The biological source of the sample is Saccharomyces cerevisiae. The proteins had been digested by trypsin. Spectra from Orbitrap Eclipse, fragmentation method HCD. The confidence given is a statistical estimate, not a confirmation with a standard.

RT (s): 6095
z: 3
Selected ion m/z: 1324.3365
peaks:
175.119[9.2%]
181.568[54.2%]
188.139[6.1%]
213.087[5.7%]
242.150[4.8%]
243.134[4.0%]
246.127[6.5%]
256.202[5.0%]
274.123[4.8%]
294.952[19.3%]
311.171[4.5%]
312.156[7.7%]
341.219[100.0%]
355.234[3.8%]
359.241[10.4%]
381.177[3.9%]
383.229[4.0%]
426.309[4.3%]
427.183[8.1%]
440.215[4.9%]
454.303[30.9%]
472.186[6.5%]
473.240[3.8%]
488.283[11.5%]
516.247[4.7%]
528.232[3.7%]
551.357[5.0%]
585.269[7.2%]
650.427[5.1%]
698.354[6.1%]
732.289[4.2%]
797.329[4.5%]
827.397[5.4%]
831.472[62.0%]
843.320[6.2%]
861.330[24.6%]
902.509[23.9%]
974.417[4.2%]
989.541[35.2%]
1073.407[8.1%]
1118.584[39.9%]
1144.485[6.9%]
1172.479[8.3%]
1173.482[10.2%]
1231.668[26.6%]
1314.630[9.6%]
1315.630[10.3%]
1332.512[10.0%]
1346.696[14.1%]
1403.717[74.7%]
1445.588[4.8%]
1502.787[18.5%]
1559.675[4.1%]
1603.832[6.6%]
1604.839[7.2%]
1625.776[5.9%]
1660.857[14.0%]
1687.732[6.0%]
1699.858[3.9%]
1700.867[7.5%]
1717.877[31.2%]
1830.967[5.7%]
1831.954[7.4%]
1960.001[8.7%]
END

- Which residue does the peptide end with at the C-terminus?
  R, arginine.

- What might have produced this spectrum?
  VAK(ac)IPVDDTGM(ox)EPDVC(cam)IIELGGTVGDIESAPFVEALR (98%)

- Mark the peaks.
  * 175.119 = y1
* 213.087 = int. PD
* 242.150 = int. AK(ac)
* 243.134 = int. IE
* 246.127 = int. C(cam)I-CO
* 274.123 = int. C(cam)I
* 312.156 = int. PVD
* 341.219 = b3
* 355.234 = int. AK(ac)I
* 359.241 = y3
* 383.229 = b7^2
* 426.309 = a4
* 427.183 = int. PVDD
* 454.303 = b4
* 472.186 = int. PDVC(cam)
* 473.240 = int. PFVE
* 488.283 = y4
* 516.247 = int. C(cam)IIE
* 528.232 = int. PVDDT
* 551.357 = b5
* 585.269 = int. PDVC(cam)I
* 650.427 = b6
* 698.354 = int. PDVC(cam)II
* 831.472 = y7
* 902.509 = y8
* 989.541 = y9
* 1118.584 = y10
* 1231.668 = y11
* 1314.630 = b12
* 1315.630 = b12 M+1
* 1346.696 = y12
* 1403.717 = y13
* 1502.787 = y14
* 1603.832 = y15
* 1604.839 = y15 M+1
* 1625.776 = b15
* 1660.857 = y16
* 1699.858 = y17-H2O
* 1700.867 = y17-H2O M+1
* 1717.877 = y17
* 1830.967 = y18
* 1960.001 = y19

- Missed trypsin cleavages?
  Missed sites: 0.

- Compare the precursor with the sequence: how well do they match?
  Against the calculated m/z of 1324.3270, the error is +7.2 ppm.